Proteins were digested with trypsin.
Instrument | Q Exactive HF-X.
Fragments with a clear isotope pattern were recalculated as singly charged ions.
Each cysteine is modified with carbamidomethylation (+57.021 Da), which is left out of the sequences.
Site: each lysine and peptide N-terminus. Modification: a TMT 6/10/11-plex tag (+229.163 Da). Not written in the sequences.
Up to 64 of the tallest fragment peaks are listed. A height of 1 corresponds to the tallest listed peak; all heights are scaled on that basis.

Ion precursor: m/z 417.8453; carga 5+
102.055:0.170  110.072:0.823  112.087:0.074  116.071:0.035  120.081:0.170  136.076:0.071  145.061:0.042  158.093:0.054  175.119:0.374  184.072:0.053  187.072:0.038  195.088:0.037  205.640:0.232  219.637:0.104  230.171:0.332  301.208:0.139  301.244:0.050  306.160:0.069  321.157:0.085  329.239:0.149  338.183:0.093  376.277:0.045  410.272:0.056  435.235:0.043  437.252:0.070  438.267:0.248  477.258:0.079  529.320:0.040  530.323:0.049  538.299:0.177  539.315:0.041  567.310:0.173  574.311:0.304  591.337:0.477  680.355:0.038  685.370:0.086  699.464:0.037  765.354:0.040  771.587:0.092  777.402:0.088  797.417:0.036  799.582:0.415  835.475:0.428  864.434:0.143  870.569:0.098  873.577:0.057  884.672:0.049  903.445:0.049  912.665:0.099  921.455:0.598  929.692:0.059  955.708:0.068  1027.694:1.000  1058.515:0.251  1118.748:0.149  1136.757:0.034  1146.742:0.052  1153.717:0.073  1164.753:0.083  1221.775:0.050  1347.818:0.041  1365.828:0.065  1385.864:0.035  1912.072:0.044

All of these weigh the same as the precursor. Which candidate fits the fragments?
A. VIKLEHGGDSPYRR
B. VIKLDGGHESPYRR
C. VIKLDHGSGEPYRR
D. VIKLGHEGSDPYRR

C, sequence VIKLDHGSGEPYRR. In terms of matched b and y ions, the counts are 5 for A, 7 for B, 13 for C and 5 for D.

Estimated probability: 0.99
Peak identities:
* 175.119 = y1
* 591.337 = y4
* 777.402 = y6
* 864.434 = y7
* 921.455 = y8
* 1058.515 = y9
* 329.239 = b1
* 799.582 = b3
* 912.665 = b4
* 1027.694 = b5
* 1164.753 = b6
* 1221.775 = b7
* 1365.828 = b9
* 158.093 = y1-NH3
* 477.258 = y3-NH3
* 574.311 = y4-NH3
* 903.445 = y8-H2O
* 1146.742 = b6-H2O
* 1347.818 = b9-H2O
* 301.244 = a1
* 771.587 = a3
* 884.672 = a4
* 1136.757 = a6
* 145.061 = internal GS
* 187.072 = internal GE
* 195.088 = internal HG
* 699.464 = internal IKLD
* 102.055 = immonium E
* 110.072 = immonium H
* 112.087 = immonium R-NH3
* 136.076 = immonium Y
* 230.171 = cleaved tag